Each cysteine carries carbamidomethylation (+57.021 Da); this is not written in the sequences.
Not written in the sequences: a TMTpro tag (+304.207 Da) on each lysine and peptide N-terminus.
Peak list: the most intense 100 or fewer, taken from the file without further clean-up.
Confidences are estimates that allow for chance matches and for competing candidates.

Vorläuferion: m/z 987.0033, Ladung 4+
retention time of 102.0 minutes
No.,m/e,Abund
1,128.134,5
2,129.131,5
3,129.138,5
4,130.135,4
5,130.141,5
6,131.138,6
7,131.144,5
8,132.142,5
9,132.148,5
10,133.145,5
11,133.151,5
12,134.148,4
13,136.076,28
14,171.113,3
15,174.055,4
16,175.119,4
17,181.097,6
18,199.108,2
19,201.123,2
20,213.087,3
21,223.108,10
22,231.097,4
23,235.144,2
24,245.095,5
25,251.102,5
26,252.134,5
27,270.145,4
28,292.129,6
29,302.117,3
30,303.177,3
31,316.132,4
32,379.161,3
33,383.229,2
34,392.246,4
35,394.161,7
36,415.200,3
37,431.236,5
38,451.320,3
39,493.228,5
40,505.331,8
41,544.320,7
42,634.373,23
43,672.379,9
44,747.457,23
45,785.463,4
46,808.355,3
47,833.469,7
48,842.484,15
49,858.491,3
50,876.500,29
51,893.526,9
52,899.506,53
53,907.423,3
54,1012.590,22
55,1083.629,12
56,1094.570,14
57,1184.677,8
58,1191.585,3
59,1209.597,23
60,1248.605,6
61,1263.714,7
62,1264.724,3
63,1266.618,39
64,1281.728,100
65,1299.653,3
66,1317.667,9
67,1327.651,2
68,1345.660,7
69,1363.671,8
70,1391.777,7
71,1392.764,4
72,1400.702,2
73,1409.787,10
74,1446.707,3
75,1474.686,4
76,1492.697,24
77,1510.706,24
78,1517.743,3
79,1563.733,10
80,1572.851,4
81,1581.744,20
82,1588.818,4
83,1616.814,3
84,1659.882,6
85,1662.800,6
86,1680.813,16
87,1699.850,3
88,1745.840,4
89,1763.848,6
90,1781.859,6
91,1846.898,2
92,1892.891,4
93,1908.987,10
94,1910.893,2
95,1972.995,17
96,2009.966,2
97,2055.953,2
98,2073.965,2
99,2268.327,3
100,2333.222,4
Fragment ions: 128.134 tag reporter, 129.131 tag reporter, 129.138 tag reporter, 130.135 tag reporter, 130.141 tag reporter, 131.138 tag reporter, 131.144 tag reporter, 132.142 tag reporter, 132.148 tag reporter, 133.145 tag reporter, 133.151 tag reporter, 134.148 tag reporter, 136.076 immonium Y, 171.113 internal AV, 175.119 y1+, 181.097 internal PT-H2O, 199.108 internal PT, 201.123 internal VT, 213.087 internal TE-H2O, 223.108 internal SY-CO, 231.097 internal TE, 245.095 internal PM[Oxidation], 251.102 internal SY, 252.134 internal PTA-H2O, 270.145 internal PTA, 292.129 internal YQ, 302.117 internal GPM[Oxidation], 303.177 y2+, 316.132 internal PM[Oxidation]A, 379.161 internal SYQ, 383.229 internal PTAL, 392.246 b1+, 394.161 internal TEY, 415.200 internal PM[Oxidation]AV, 431.236 y3+, 493.228 internal VTEY, 505.331 b2+, 544.320 y4+, 634.373 b3+, 672.379 y5+, 747.457 b4+, 785.463 y6+, 842.484 y7+, 858.491 b5-H2O+, 876.500 b5+, 899.506 y8+, 1012.590 y9+, 1083.629 y10+, 1094.570 b6+, 1184.677 y11+, 1191.585 b7-H2O+, 1209.597 b7+, 1248.605 b8-H2O+, 1263.714 y12-H2O+, 1264.724 y12-H2O+ M+1, 1266.618 b8+, 1281.728 y12+, 1345.660 b9-H2O+, 1363.671 b9+, 1391.777 y13-H2O+, 1409.787 y13+, 1446.707 b10-CH4SO+, 1492.697 b10-H2O+, 1510.706 b10+, 1517.743 b11-CH4SO+, 1563.733 b11-H2O+, 1572.851 y14+, 1581.744 b11+, 1616.814 b12-CH4SO+, 1659.882 y15+, 1662.800 b12-H2O+, 1680.813 b12+, 1763.848 b13-H2O+, 1781.859 b13+, 1846.898 b14-CH4SO+, 1892.891 b14-H2O+, 1910.893 b14+, 1972.995 precursor++, 2009.966 b15-CH4SO+, 2055.953 b15-H2O+, 2073.965 b15+
What it could be:
1. SIELEW[Dioxidation]DGPM[Oxidation]AVTEYVISYQPTALGGLQLQQR (confidence 90%)
PTMs: dioxidation on W6 and oxidation on M10
Formula: C169[13C]7H275N41[15N]2O57S
Monoisotopic mass: 3943.9838 Da
Precursor mass error: +0.1 ppm
Explained intensity: 91%
Bonds covered: 30 of 31
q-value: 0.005
From protein: Tenascin-R (Tnr, F1LQ63)
Species: Rattus norvegicus
Stretches of unproven order: V16-I17

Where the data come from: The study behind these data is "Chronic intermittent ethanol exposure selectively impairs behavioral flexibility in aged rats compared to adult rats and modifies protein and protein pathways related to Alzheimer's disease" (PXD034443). Species sampled: Rattus norvegicus. Sample details: material: hippocampus; time: aged (70 weeks old at start); tmt mix: ethanol gavage and water gavage rats; fraction: 6. The digestion used trypsin. The instrument in this experiment was Q Exactive HF.